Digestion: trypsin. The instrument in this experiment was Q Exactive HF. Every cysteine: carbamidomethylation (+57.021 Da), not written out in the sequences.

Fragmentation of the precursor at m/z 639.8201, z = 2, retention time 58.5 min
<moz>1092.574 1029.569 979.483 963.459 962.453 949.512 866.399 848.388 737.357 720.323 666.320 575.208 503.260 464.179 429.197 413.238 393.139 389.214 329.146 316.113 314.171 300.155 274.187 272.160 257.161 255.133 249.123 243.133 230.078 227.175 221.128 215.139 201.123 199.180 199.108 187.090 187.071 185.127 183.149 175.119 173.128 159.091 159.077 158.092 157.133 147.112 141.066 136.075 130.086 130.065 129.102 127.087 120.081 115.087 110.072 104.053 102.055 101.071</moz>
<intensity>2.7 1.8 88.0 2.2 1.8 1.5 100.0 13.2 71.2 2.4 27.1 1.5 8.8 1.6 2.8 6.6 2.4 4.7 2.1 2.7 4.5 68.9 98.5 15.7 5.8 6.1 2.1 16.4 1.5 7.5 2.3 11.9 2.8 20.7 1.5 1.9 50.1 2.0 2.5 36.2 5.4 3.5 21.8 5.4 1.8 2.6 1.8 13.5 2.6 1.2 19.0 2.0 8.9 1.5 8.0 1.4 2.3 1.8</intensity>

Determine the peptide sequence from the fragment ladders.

At charge 2+, a precursor m/z of 639.8201 gives a neutral mass of 1277.626 Da.

y series, C-terminal end first, starting from the mass of water plus a proton (19.018):
y1 175.119: +156.101 = R
y2 274.187: +99.068 = V
y3 389.214: +115.027 = D
y4 503.260: +114.046 = N
y5 666.320: +163.060 = Y
y6 737.357: +71.037 = A
y7 866.399: +129.042 = E
y8 979.483: +113.084 = L/I
y9 1092.574: +113.091 = L/I
End of the y ladder to MH+: 186.06 = a gap that fits A + D, or E + G (order open)

b ladder, starting at 1.007 for a proton, read from the N-terminus:
b ion 187.071: +186.064 = a gap that fits W, or A + D, or E + G (order open)
b ion 300.155: +113.084 = L/I
b ion 413.238: +113.083 = L/I

These singly charged ions give only part of the sequence: (186.064 Da)LLEAYNDVR. I and L are not distinguished.

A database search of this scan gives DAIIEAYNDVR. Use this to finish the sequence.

- DA: calculated 186.064, observed 186.064
Peptide mass: 1277.625 Da (calculated).

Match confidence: 99%
Peak labels: 102.06 = imm. E, 136.08 = imm. Y, 157.13 = internal AI-CO, 158.09 = y1-NH3, 159.08 = a2, 175.12 = y1, 185.13 = internal AI, 187.07 = b2, 199.18 = internal II-CO, 215.14 = internal IE-CO, 227.18 = internal II, 230.08 = internal ND, 243.13 = internal IE, 257.16 = y2-NH3, 272.16 = a3, 274.19 = y2, 300.16 = b3, 314.17 = internal IEA, 329.15 = internal NDV, 389.21 = y3, 393.14 = internal YND, 413.24 = b4, 464.18 = internal AYND, 503.26 = y4, 666.32 = y5, 737.36 = y6, 848.39 = y7-H2O, 866.40 = y7, 962.45 = y8-NH3, 979.48 = y8, 1092.57 = y9